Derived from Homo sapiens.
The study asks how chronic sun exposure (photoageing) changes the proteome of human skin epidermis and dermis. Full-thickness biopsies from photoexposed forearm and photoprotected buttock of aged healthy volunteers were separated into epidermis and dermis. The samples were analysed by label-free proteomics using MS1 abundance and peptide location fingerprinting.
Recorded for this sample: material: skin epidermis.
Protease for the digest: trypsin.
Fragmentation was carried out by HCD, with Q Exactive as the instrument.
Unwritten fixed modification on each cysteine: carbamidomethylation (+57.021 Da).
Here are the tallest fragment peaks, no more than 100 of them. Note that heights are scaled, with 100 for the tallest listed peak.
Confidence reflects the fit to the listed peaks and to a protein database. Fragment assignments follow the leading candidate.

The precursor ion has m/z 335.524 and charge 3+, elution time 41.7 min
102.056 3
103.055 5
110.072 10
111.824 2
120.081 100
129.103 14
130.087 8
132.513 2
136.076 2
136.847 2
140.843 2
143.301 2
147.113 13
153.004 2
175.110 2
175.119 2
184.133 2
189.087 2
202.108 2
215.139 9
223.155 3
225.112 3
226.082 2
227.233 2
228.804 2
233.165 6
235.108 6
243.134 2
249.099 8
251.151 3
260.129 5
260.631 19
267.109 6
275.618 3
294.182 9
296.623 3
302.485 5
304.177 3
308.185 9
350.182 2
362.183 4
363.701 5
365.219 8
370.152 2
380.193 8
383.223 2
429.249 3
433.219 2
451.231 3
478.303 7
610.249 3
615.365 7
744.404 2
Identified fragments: immonium E (102.06); immonium H (110.07); immonium F (120.08); y1-H2O (129.10); y1-NH3 (130.09); y1 (147.11); int. LE-CO (215.14); int. HL-CO (223.16); a2 (233.17); int. LE (243.13); int. EH-H2O (249.10); int. HL (251.15); int. EH (267.11); y2 (294.18); y5^2 (308.19); int. LEH-H2O (362.18); y6-H2O^2 (363.70); y3 (365.22); int. LEH (380.19); y7^2 (429.25); int. EHLA (451.23); y4 (478.30); y5 (615.37); y6 (744.40)
Proposed peptide: FLEHLAFK
Conf.: high, 99%
Runners-up: -
Explained intensity: 74%
Backbone bonds with an ion: 7 of 7
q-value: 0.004
Neutral mass: 1003.550 Da
Termini: one end was not made by the enzyme
Residues the ladder does not order: none